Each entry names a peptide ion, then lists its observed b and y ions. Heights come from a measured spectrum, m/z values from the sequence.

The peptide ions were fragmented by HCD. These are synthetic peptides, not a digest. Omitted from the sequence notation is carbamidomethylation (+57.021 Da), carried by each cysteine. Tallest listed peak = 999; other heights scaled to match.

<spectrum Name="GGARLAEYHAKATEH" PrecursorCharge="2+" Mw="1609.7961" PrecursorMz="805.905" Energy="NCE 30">
<mz_values>1455.734 1154.607 1026.512 955.474 728.371 663.849 656.336 655.352 613.325 585.299 577.807 513.759 478.241 457.204 386.167 285.119 156.077</mz_values>
<intensity_values>230 380 190 230 999 240 250 420 240 170 260 180 190 320 260 250 819</intensity_values>
<ion>"b14" "b11" "b10" "b9" "b14++" "b13++" "y6" "b7" "b12++" "y5" "b11++" "b10++" "b9++" "y4" "y3" "y2" "y1"</ion>
</spectrum>

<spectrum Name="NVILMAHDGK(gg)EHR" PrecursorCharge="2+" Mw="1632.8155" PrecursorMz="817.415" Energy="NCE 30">
<mz_values>1307.627 1194.543 1063.503 992.466 855.407 760.394 740.380 710.859 654.317 597.775 532.255 440.287 327.203 214.119 175.119</mz_values>
<intensity_values>719 609 809 949 380 360 539 639 749 210 230 330 999 739 440</intensity_values>
<ion>"y10" "y9" "y8" "y7" "y6" "y12++" "y5" "y11++" "y10++" "y9++" "y8++" "b4" "b3" "b2" "y1"</ion>
</spectrum>

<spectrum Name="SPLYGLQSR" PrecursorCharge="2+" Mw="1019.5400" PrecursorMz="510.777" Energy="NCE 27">
<mz_values>933.515 846.436 836.462 723.378 631.345 560.315 518.261 503.294 467.261 461.239 418.735 390.210 362.193 298.176 262.151 185.092 175.119</mz_values>
<intensity_values>20 10 430 999 20 939 20 90 460 110 50 80 20 360 30 320 20</intensity_values>
<ion>"y8" "b8" "y7" "y6" "b6" "y5" "b5" "y4" "y8++" "b4" "y7++" "y3" "y6++" "b3" "y2" "b2" "y1"</ion>
</spectrum>

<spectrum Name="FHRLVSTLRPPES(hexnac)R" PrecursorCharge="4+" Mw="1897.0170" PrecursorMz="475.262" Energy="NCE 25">
<mz_values>729.402 672.859 623.325 584.323 579.809 554.320 538.637 529.285 478.605 465.230 448.909 441.236 370.889 370.714 327.198 285.135 277.664 221.121 175.119</mz_values>
<intensity_values>20 120 849 999 180 50 400 80 30 30 30 30 20 70 200 40 100 20 20</intensity_values>
<ion>"y11++" "y10++" "y9++" "y13+++" "y8++" "b4" "y12+++" "y7++" "b12+++" "y2" "y10+++" "b3" "b9+++" "b6++" "b5++" "b2" "b4++" "b3++" "y1"</ion>
</spectrum>

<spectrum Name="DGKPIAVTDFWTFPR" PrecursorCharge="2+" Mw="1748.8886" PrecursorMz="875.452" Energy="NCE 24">
<mz_values>1478.731 1449.753 1352.700 1331.663 1239.616 1230.615 1168.579 1069.510 1044.536 968.462 897.468 853.436 817.938 789.427 782.441 725.380 706.367 681.393 582.325 520.288 511.287 419.240 398.203 301.151 272.172 175.119</mz_values>
<intensity_values>30 999 60 20 280 20 240 360 20 100 100 200 380 150 50 529 60 210 180 60 190 60 50 350 90 10</intensity_values>
<ion>"b13" "y12" "y11" "b12" "y10" "b11" "y9" "y8" "b10" "y7" "b9" "y6" "y14++" "y13++" "b8" "y12++" "y5" "b7" "b6" "y4" "b5" "y3" "b4" "b3" "y2" "y1"</ion>
</spectrum>

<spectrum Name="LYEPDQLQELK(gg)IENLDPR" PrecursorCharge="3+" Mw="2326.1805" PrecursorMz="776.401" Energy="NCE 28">
<mz_values>1468.775 1340.717 1211.674 1116.521 1107.556 1098.590 1026.024 987.478 961.503 859.420 856.452 855.463 746.336 743.368 614.326 549.799 500.283 406.197 387.199 372.188 277.155 272.172 175.119</mz_values>
<intensity_values>130 130 110 50 90 220 210 60 999 50 400 70 40 420 220 70 60 210 130 30 629 809 50</intensity_values>
<ion>"y11" "y10" "y9" "b9" "y17++" "y8" "y16++" "b8" "y15++" "b7" "y7" "y13++" "b6" "y6" "y5" "y8++" "y4" "b3" "y3" "y6++" "b2" "y2" "y1"</ion>
</spectrum>

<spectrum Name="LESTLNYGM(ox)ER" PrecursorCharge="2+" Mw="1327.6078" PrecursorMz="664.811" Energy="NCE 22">
<mz_values>1215.531 1086.488 999.456 898.409 821.404 785.325 671.282 658.341 608.269 544.298 543.748 508.218 500.232 451.197 449.708 431.214 330.166 304.162 243.134 175.119</mz_values>
<intensity_values>60 959 240 380 80 999 509 100 120 80 400 639 30 60 60 130 180 60 819 50</intensity_values>
<ion>"y10" "y9" "y8" "y7" "b7" "y6" "y5" "b6" "y10++" "b5" "y9++" "y4" "y8++" "y3" "y7++" "b4" "b3" "y2" "b2" "y1"</ion>
</spectrum>